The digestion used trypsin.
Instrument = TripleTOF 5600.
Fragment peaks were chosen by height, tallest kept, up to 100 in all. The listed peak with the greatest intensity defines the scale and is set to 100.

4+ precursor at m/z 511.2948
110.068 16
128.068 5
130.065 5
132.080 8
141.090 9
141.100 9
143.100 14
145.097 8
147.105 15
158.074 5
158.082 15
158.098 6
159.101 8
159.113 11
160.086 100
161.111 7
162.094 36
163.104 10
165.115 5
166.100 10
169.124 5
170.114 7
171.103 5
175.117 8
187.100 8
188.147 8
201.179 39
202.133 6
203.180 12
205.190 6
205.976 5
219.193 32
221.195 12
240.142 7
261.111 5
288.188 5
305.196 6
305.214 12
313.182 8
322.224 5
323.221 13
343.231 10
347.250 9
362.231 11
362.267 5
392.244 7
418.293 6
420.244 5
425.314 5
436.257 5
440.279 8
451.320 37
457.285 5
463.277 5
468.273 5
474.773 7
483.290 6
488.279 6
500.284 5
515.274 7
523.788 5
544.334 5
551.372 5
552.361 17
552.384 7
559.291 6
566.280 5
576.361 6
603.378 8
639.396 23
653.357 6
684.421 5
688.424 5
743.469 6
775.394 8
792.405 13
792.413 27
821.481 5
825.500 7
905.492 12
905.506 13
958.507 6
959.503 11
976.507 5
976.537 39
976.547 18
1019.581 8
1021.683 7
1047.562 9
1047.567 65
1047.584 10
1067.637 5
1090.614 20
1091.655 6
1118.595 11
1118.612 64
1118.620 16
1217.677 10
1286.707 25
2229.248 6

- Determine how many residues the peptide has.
  14 residues.

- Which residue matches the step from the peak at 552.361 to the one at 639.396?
  A gap of 87.035 fits serine (S), residue mass 87.032.

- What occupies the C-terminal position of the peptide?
  Lysine [K].

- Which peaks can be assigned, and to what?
  y1 +K[iTRAQ8plex] 451.320, y2 +T 552.361, y3 +S 639.396, y5 +SV 825.500, b1 +[iTRAQ8plex]-S 392.244, b4 +RED 792.413, b5 +L 905.506, b6 +A 976.537, b7 +A 1047.567, b8 +A 1118.612, b9 +V 1217.677, b4-NH3 775.394, b6-NH3 959.503, b10-H2O 1286.707, a7 1019.581, a8 1090.614, tag ion 305.214

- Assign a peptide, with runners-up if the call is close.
  [iTRAQ8plex]-SREDLAAAVSVSTK[iTRAQ8plex]
Conf.: 99%